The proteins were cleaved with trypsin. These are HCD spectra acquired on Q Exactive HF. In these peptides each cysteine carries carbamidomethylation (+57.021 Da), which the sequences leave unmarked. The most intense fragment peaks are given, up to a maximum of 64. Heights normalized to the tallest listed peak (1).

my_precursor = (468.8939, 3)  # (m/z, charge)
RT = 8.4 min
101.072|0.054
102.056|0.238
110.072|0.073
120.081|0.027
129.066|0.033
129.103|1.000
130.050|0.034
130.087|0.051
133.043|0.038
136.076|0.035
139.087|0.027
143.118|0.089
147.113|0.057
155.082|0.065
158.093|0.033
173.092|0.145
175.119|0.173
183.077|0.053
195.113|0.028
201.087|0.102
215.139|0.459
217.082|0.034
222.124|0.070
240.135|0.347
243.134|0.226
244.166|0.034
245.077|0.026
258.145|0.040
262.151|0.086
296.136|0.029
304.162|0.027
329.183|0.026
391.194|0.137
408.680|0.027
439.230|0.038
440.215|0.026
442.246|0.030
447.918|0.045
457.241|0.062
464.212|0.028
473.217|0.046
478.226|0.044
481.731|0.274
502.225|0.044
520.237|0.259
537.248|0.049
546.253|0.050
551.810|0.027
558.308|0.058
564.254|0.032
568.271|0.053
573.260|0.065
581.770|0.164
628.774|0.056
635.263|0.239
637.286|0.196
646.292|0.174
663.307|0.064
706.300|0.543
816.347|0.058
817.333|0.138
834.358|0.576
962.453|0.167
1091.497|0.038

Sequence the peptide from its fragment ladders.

The neutral mass of the precursor (m/z 468.8939, 3+) is 1403.660 Da.

y ions: C-terminus first, starting mass water plus a proton (19.018):
y1 175.119: +156.101 = R
y2 304.162: +129.043 = E
y3 391.194: +87.032 = S
y4 520.237: +129.043 = E
y5 635.263: +115.026 = D
y6 706.300: +71.037 = A
y7 834.358: +128.058 = Q
y8 962.453: +128.095 = K
y9 1091.497: +129.044 = E
The gap from the last y ion to the whole peptide (MH+) is 313.17, which corresponds to a stretch of undetermined residues

So far the sequence reads <gap 313.17>EKQADESER, with masses in place of the unread parts.

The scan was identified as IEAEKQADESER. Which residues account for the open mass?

Gap 313.17 -> IEA (313.164)
Whole peptide: calculated 1403.653 Da, measured 1403.660.

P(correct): 0.99
Peak identities: 834.358 [y7] | 706.300 [y6] | 215.139 [a2] | 240.135 [internal EK-H2O] | 481.731 [y8²⁺] | 520.237 [y4] | 635.263 [y5] | 102.056 [imm E] | 243.134 [b2] | 637.286 [y11-H2O²⁺] | 646.292 [y11²⁺] | 175.119 [y1] | 962.453 [y8] | 581.770 [y10²⁺] | 173.092 [internal EA-CO] | 817.333 [y7-NH3] | 391.194 [y3] | 201.087 [internal EA] | 573.260 [y10-NH3²⁺] | 457.241 [internal AEKQ] | 816.347 [y7-H2O] | 101.072 [imm Q] | 183.077 [internal EA-H2O] | 546.253 [y9²⁺] | 537.248 [y9-H2O²⁺] | 473.217 [y8-NH3²⁺] | 502.225 [y4-H2O] | 258.145 [internal EK] | 1091.497 [y9] | 217.082 [internal ES] | 158.093 [y1-NH3] | 408.680 [y7-H2O²⁺] | 304.162 [y2] | 329.183 [internal AEK] | 245.077 [internal DE]